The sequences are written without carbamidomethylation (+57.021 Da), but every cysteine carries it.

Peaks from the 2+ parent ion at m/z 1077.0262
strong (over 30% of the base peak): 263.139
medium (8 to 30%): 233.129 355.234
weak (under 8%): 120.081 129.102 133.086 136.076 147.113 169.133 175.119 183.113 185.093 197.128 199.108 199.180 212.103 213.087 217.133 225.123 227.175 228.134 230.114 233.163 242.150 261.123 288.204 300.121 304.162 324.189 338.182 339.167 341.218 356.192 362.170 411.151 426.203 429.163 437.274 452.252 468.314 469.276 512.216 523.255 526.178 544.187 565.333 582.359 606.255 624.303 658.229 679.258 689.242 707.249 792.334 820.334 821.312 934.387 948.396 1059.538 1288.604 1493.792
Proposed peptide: LLQLNPDSEDYIQTPYPF (99%)
Chemical formula: C100H145N21O32 | Calculated monoisotopic mass: 2152.0365 Da | Bonds covered: 9 of 17 | Organism: Spodoptera frugiperda | Neutral mass: 2152.038 Da | Order taken from the database: P6-Y11, I12-Q13, P17-F18
Identified fragments: immonium F (120.081), immonium Y (136.076), int. PD-CO (185.093), int. TP (199.108), a2 (199.180), int. NP (212.103), int. PD (213.087), b2 (227.175), int. LN (228.134), int. QT (230.114), int. PY-CO (233.129), int. LQ (242.150), int. PY (261.123), y2 (263.139), int. PDS (300.121), b3 (355.234), int. QLN (356.192), int. TPY (362.170), y3 (426.203), int. PDSE (429.163), b4 (468.314), int. LQLN (469.276), y4 (523.255), int. PDSED (544.187), b5-NH3 (565.333), b5 (582.359), y5 (624.303), int. PDSEDY (707.249), b11 (1288.604)

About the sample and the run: Species listed for the study: Spodoptera frugiperda and Trichoplusia ni. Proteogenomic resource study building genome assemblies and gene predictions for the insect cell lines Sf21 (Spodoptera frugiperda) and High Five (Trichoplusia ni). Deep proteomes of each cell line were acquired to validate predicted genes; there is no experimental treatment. Sample conditions: strain: Sf21; material: cells; extract: tryptic peptides, high pH reversed-phase prefractionated; method: MaxQuant Andromeda peak list, HCD FTMS. For digestion, trypsin was used. Fragment m/z values are singly charged equivalents where a charge could be assigned, and as recorded otherwise.